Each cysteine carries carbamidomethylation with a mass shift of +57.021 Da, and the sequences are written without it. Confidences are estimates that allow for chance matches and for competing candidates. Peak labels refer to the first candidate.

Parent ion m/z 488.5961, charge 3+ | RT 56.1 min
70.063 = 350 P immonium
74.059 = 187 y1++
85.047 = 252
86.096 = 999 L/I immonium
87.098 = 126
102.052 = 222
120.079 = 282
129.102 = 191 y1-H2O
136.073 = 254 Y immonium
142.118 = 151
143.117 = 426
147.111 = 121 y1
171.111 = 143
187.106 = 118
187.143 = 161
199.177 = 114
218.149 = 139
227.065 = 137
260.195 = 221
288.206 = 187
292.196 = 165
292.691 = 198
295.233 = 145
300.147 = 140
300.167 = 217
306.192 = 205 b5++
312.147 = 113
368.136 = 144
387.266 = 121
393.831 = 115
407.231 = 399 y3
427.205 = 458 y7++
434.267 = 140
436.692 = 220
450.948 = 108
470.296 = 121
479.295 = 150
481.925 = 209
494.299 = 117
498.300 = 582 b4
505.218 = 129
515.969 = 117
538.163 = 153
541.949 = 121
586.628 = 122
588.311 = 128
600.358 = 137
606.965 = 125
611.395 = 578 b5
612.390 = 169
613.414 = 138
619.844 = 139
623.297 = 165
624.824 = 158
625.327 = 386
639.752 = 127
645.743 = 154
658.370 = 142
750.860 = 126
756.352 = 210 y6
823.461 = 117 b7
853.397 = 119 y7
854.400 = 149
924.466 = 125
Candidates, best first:
#1 IRVELPDAYPYK (probable)
Mods: none; Error: -10.6 ppm; Bonds covered: 6 of 11; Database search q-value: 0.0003; Neutral mass: 1462.766 Da; Order taken from the database: I1-E4, A8-Y9, P10-Y11

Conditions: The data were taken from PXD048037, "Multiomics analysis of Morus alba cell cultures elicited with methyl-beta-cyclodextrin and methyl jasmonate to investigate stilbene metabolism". The sample comes from Morus alba. Recorded for this sample: material: suspension culture cells; extract: total protein, phenol extraction, tryptic digest. The peptides result from digestion with trypsin. Fragmentation by CID; spectra measured on 6550 iFunnel Q-TOF LC/MS.